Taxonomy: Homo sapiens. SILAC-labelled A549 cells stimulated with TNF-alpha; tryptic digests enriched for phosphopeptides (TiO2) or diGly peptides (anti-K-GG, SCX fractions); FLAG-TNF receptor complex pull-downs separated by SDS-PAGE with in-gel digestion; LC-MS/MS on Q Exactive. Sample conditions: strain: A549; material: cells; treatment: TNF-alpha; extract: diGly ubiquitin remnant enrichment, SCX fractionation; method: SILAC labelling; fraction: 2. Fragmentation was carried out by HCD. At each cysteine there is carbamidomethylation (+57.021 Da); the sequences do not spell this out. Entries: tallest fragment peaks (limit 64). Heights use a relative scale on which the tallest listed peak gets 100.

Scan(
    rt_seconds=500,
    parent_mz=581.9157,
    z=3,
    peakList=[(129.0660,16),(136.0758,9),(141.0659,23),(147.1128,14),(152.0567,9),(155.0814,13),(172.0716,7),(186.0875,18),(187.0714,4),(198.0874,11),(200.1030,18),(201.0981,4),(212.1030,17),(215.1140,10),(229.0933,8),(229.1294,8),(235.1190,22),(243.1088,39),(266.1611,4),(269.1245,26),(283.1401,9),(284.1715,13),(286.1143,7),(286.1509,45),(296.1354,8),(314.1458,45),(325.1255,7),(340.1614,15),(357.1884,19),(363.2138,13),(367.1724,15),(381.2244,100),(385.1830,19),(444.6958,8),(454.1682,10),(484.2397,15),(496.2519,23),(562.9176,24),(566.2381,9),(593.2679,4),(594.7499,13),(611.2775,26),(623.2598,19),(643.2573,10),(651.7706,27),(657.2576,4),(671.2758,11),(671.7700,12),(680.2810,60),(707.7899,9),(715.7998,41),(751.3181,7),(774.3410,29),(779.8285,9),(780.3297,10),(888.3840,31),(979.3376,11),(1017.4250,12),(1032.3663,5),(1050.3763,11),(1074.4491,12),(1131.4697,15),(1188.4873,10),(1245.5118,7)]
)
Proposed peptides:
1. GGAGAAGGGGGGENYDDPHK 0.99
PTMs: none
Calculated monoisotopic mass: 1742.7245 Da
Precursor error: +0.5 ppm
Protein match: Heterogeneous nuclear ribonucleoprotein L (HNRNPL, P14866)
Protein's organism: Homo sapiens
Observed mass: 1742.725 Da
Residues whose order the peaks leave open: G1-A3
Labelled peaks:
129.0660 → int GA
136.0758 → immonium Y
147.1128 → y1
172.0716 → int GGG
186.0875 → b3
187.0714 → int GE
200.1030 → int AGA
215.1140 → a4
229.0933 → int GGGG
235.1190 → int PH
243.1088 → b4
266.1611 → y2-H2O
284.1715 → y2
286.1509 → a5
296.1354 → b5-H2O
314.1458 → b5
357.1884 → a6
363.2138 → y3-H2O
367.1724 → b6-H2O
381.2244 → y3
385.1830 → b6
444.6958 → y7++
496.2519 → y4
566.2381 → y10++
593.2679 → y5-H2O
594.7499 → y11++
611.2775 → y5
623.2598 → y12++
643.2573 → y13-NH3++
651.7706 → y13++
671.2758 → y14-H2O++
671.7700 → y14-NH3++
680.2810 → y14++
715.7998 → y15++
751.3181 → y16++
774.3410 → y6
779.8285 → y17++
780.3297 → y17++ M+1
888.3840 → y7
1017.4250 → y8
1074.4491 → y9
1131.4697 → y10
1188.4873 → y11
1245.5118 → y12